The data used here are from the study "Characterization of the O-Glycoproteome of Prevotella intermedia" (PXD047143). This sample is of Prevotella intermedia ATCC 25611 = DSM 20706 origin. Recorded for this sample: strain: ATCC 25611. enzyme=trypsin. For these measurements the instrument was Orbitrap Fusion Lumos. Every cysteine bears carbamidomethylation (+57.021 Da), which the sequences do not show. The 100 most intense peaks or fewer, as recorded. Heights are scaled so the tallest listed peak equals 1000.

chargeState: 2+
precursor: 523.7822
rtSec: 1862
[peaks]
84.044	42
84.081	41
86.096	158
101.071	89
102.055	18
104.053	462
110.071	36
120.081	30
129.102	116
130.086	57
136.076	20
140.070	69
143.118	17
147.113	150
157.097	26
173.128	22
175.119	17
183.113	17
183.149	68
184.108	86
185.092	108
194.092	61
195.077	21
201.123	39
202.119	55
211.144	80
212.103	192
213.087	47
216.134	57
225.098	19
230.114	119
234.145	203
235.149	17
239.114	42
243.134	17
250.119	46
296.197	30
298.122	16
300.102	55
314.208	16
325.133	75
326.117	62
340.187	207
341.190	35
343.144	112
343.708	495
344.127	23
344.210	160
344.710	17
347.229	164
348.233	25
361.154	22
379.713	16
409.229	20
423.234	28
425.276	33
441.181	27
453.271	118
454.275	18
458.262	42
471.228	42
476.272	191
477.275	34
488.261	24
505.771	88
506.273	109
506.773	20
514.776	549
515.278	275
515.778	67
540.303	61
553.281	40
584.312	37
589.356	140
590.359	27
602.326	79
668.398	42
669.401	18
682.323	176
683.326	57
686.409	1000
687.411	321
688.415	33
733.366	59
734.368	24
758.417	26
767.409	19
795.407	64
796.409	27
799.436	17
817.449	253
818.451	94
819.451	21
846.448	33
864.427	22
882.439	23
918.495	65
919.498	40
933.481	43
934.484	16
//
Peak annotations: y_1 (147.113) | y_2 (234.145) | y_3 (347.229) | y_4 (476.272) | y_5 (589.356) | y_6 (686.409) | y_6++ (343.708) | y_7 (817.449) | y_7++ (409.229) | y_8 (918.495) | b_2 (230.114) | b_3 (361.154) | y_1-H2O (129.102) | y_1-NH3 (130.086) | y_2-H2O (216.134) | y_4-H2O (458.262) | y_6-H2O (668.398) | y_7-H2O (799.436) | b_2-H2O (212.103) | b_2-NH3 (213.087) | b_3-H2O (343.144) | b_3-NH3 (344.127) | b_4-NH3 (441.181) | b_5-H2O (553.281) | b_6-H2O (682.323) | b_7-H2O (795.407) | b_8-H2O (882.439) | a_1 (101.071) | a_2 (202.119) | prec-H2O++ (514.776) | PL-CO internal (183.149) | PL internal (211.144) | LE internal (243.134) | PLE internal (340.187) | PLEL internal (453.271) | MPLE internal (471.228) | PLELS internal (540.303) | imm E-H2O (84.044) | imm K-NH3 (84.081) | imm L/I (86.096) | imm E (102.055) | imm M (104.053) | y_2 iso1 (235.149) | PLE internal iso1 (341.190) | y_6++ iso1 (344.210) | y_6++ iso2 (344.710) | y_3 iso1 (348.233) | PLEL internal iso1 (454.275) | y_4 iso1 (477.275) | prec-H2O++ iso1 (515.278) | prec-H2O++ iso2 (515.778) | y_5 iso1 (590.359) | y_6-H2O iso1 (669.401) | b_6-H2O iso1 (683.326) | y_6 iso1 (687.411) | y_6 iso2 (688.415) | b_7-H2O iso1 (796.409) | y_7 iso1 (818.451) | y_7 iso2 (819.451) | y_8 iso1 (919.498)
Proposed peptide: QTMPLELSK
Conf.: 0.99
Could also be: none close
Precursor mass error: +2.0 ppm | Bonds covered: 8 of 8 | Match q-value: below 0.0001 | Protein match: Na(+)-translocating NADH-quinone reductase subunit A (nqrA, A0A2M8TJM8) | Species: Prevotella intermedia | Observed mass: 1045.550 Da | Residues the ladder does not order: none
Probably mixed in: ISLMGTTAPR (2+), giving y_1 (175.119) | b_2 (201.123) | b_3 (314.208) | y_6 (602.326) | y_7 (733.366) | y_8 (846.448) | y_9 (933.481)